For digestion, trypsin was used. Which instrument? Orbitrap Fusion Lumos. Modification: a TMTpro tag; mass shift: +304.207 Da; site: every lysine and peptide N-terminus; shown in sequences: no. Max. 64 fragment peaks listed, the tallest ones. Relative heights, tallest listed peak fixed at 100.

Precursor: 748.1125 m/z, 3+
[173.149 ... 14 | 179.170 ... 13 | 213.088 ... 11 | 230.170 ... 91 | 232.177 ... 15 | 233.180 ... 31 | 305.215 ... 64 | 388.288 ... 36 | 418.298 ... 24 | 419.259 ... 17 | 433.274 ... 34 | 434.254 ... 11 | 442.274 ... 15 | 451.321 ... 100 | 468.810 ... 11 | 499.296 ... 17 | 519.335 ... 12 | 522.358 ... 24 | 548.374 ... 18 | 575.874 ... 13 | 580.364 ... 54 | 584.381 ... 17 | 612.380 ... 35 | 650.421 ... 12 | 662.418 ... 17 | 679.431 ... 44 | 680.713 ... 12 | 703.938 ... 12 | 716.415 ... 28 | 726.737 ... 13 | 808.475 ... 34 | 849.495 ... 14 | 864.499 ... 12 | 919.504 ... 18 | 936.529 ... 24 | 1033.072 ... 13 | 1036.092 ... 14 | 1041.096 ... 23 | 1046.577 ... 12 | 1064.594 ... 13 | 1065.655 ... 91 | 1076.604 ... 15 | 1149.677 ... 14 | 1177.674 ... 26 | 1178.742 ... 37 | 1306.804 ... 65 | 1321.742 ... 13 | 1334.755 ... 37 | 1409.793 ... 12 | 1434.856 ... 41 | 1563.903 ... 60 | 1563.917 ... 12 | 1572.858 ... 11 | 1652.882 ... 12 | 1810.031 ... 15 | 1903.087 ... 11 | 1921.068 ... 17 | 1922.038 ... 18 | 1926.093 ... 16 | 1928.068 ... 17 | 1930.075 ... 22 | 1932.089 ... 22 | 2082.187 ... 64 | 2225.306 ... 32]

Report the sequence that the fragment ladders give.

Since the precursor at m/z 748.1125 has charge 3+, its neutral mass is 2241.316 Da.

The y ladder begins at 19.018 (water plus a proton) and is read from the C-terminus:
y1 451.321: +432.303 = K(+304.21)
y2 580.364: +129.043 = E
y3 679.431: +99.067 = V
y4 808.475: +129.044 = E
y5 936.529: +128.054 = Q
y6 1064.594: +128.065 = Q
y7 1177.674: +113.080 = L/I
Delta (MH+ - last y): 1064.65 = a stretch of undetermined residues

b series, reading in from the N-terminus, initial value a proton (1.007):
b1 433.274: +432.267 = Q with the terminal +304.21
b(n) 1065.655: +632.381 = a stretch of undetermined residues
b(n) 1178.742: +113.087 = L/I
b(n) 1306.804: +128.062 = Q
b(n) 1434.856: +128.052 = Q
b(n) 1563.903: +129.047 = E
MH+ minus water minus the last b ion: 660.41 = a stretch of undetermined residues

Partial sequence: Q[632.381 Da]LQQEVEK. L stands for leucine or isoleucine, which have the same mass.

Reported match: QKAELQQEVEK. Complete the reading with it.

K(tmtpro)AE weighs 632.382, for the gap of 632.381.
Total: 2241.315 Da calculated, 2241.316 Da from the precursor.

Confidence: firm
Fragment annotation: 451.321 [y1], 1065.655 [b4], 1306.804 [b6], 305.215 [intact tag], 1563.903 [b8], 580.364 [y2], 679.431 [y3], 1434.856 [b7], 1178.742 [b5], 433.274 [b1], 808.475 [y4], 1177.674 [y7], 936.529 [y5], 919.504 [y5-17], 1064.594 [y6], 1046.577 [y6-18], 468.810 [b3^2]